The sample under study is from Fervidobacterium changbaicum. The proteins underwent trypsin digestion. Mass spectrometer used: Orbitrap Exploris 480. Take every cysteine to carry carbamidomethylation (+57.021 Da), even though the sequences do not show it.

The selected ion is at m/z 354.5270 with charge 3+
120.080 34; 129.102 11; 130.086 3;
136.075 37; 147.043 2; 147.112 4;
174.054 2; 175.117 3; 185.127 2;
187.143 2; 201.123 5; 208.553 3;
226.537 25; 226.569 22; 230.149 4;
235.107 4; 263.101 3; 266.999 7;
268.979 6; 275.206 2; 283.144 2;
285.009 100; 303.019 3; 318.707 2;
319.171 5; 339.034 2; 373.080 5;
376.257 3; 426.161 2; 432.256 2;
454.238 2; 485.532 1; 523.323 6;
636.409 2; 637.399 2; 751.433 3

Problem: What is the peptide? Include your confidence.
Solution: YFDIFTKK
Confidence: almost certain

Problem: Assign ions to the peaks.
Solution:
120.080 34 [imm. F]; 129.102 11 [y1-H2O]; 130.086 3 [y1-NH3];
136.075 37 [imm. Y]; 147.043 2 [?]; 147.112 4 [y1];
174.054 2 [?]; 175.117 3 [?]; 185.127 2 [?];
187.143 2 [?]; 201.123 5 [?]; 208.553 3 [?];
226.537 25 [?]; 226.569 22 [?]; 230.149 4 [?];
235.107 4 [?]; 263.101 3 [?]; 266.999 7 [?];
268.979 6 [?]; 275.206 2 [y2]; 283.144 2 [a2];
285.009 100 [?]; 303.019 3 [?]; 318.707 2 [y5^2];
319.171 5 [?]; 339.034 2 [?]; 373.080 5 [?];
376.257 3 [y3]; 426.161 2 [b3]; 432.256 2 [?];
454.238 2 [?]; 485.532 1 [?]; 523.323 6 [y4];
636.409 2 [y5]; 637.399 2 [?]; 751.433 3 [y6]

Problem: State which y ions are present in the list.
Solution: y1, y2, y3, y4, y5 and y6.